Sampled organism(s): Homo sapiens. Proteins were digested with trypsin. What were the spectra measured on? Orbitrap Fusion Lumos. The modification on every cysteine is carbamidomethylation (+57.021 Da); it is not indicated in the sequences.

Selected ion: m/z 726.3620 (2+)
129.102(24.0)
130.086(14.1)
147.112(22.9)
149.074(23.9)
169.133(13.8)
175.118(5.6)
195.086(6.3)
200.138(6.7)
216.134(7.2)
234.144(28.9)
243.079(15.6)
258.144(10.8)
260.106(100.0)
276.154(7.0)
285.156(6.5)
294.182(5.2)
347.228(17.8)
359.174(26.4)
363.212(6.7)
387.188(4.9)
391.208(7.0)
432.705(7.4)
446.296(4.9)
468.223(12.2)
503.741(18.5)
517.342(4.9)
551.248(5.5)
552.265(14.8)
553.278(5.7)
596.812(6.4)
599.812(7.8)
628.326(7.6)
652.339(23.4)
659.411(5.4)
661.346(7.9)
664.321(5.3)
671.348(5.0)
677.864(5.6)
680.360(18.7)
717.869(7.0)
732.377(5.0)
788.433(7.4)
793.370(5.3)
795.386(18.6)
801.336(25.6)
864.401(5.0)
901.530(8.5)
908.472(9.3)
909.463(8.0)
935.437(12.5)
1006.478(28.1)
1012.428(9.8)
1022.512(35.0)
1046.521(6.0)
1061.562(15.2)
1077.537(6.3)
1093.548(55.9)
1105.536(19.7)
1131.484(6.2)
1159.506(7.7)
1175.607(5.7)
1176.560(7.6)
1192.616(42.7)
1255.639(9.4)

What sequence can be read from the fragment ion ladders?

Charge 2+ and m/z 726.3620 put the neutral mass of the precursor at 1450.709 Da.

y series | from C-terminus | start H2O + H+ (19.018):
y1 147.112: +128.094 = K
y2 276.154: +129.042 = E
y4 552.265: +276.111 = perhaps E + F (order unknown)
y5 680.360: +128.095 = K
y6 795.386: +115.026 = D
y7 908.472: +113.086 = L/I
y8 1022.512: +114.040 = N
y9 1093.548: +71.036 = A
y10 1192.616: +99.068 = V
Taking the last y ion from MH+ leaves 259.10 = perhaps C(+57.02) + V, or M + Q (order unknown)

b-ion ladder, read starting at the N-terminus, from a single proton (1.007):
b2 260.106: +259.099 = perhaps C(+57.02) + V, or M + Q (order unknown)
b3 359.174: +99.068 = V
b(n) 1176.560: +817.386 = a gap of unknown composition
Whole peptide (MH+, less water) minus the last b ion: 257.15 = perhaps E + K, or R + T (order unknown)

Sequence with mass gaps: [259.099 Da]VANLDK[276.111 Da]EK. L stands for leucine or isoleucine, which have the same mass.

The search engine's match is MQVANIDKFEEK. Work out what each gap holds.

- MQ: calculated 259.099, observed 259.099
- FE: calculated 276.111, observed 276.111
The whole peptide comes to 1450.713 Da, against 1450.709 measured.

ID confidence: confident, 99%
Interpreted peaks:
147.11: y(1) +K
276.15: y(2) +E
552.27: y(4) +FE
680.36: y(5) +K
795.39: y(6) +D
908.47: y(7) +I
1022.51: y(8) +N
1093.55: y(9) +A
1192.62: y(10) +V
596.81: y(10)++
260.11: b(2) +MQ
359.17: b(3) +V
1176.56: b(10)
129.10: y(1)-H2O
130.09: y(1)-NH3
258.14: y(2)-H2O
387.19: y(3)-H2O
243.08: b(2)-NH3
285.16: int. VAN